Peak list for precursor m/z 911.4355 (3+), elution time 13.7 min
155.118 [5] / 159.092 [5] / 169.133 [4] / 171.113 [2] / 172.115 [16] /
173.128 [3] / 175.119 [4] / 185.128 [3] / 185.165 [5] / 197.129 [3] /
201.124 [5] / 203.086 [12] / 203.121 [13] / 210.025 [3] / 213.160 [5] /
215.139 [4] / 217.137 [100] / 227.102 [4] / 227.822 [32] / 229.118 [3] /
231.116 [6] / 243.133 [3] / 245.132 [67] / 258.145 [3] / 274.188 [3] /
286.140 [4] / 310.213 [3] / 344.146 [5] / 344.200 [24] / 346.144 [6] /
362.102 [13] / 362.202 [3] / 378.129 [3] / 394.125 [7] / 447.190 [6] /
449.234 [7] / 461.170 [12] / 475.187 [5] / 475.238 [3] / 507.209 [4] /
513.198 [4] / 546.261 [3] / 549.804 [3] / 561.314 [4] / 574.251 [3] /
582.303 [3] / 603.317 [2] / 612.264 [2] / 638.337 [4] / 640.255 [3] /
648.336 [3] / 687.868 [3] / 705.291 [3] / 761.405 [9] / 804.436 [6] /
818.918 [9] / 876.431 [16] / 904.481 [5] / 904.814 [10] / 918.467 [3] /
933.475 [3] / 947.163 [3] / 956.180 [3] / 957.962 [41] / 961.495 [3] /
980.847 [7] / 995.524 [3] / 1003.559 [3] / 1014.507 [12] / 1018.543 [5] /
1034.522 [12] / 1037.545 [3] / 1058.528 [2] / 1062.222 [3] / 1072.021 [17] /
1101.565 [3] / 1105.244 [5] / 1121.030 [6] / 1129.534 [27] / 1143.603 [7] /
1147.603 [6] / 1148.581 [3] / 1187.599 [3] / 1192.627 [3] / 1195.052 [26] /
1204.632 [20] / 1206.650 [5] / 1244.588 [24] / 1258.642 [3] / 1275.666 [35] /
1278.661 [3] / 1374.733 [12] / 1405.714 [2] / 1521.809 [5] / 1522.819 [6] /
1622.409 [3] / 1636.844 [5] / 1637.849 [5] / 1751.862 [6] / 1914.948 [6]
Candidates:
#1 MIVMDDIYDDFVAGLTERAQSSQK, almost certain, 99%
Modifications: none | Elemental formula: C117H186N30O41S2 | Theoretical neutral mass: 2731.2833 Da | Precursor mass error: +0.5 ppm | Explained intensity: 73% | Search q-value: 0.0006 | Order taken from the database: M1-I2, A19-Q20, S22-K24
Labelled peaks:
- y3, 362.20
- y4, 449.23
- y6, 648.34
- y7, 804.44
- y8, 933.48
- y9, 1034.52
- y10, 1147.60
- y11, 1204.63
- y12, 1275.67
- y12++, 638.34
- y13, 1374.73
- y13++, 687.87
- y14, 1521.81
- y14++, 761.41
- y15, 1636.84
- y15++, 818.92
- y16, 1751.86
- y16++, 876.43
- y17++, 957.96
- y18++, 1014.51
- y19++, 1072.02
- y20++, 1129.53
- y21++, 1195.05
- y22++, 1244.59
- b2, 245.13
- b3, 344.20
- b4, 475.24
- b6, 705.29
- y2-NH3, 258.15
- y11-NH3, 1187.60
- y12-NH3, 1258.64
- y20-NH3++, 1121.03
- a2, 217.14
- internal VA, 171.11
- internal IV-CO, 185.17
- internal LT-H2O, 197.13
- internal DI-CO, 201.12
- internal VM-CO, 203.12
- internal IV, 213.16
- internal LT, 215.14
- internal DI, 229.12
- internal VM, 231.12
- internal DDI, 344.15
- internal VMD, 346.14
- internal MDD, 362.10
- internal DDF, 378.13
- internal YDD, 394.13
- internal VMDD, 461.17
- internal MDDI, 475.19
- internal DDIY, 507.21
- y14 iso1, 1522.82
- y15 iso1, 1637.85

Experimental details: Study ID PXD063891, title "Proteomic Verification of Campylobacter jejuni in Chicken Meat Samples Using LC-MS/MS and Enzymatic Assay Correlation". Conditions of this sample: material: bacterial colonies isolated from retail chicken meat; medium: selective agar, microaerobic, 37 °C; extract: whole-cell lysate, in-gel trypsin digest. Peptides were generated by digestion with trypsin. Mass spectrometer used: Orbitrap Exploris 240.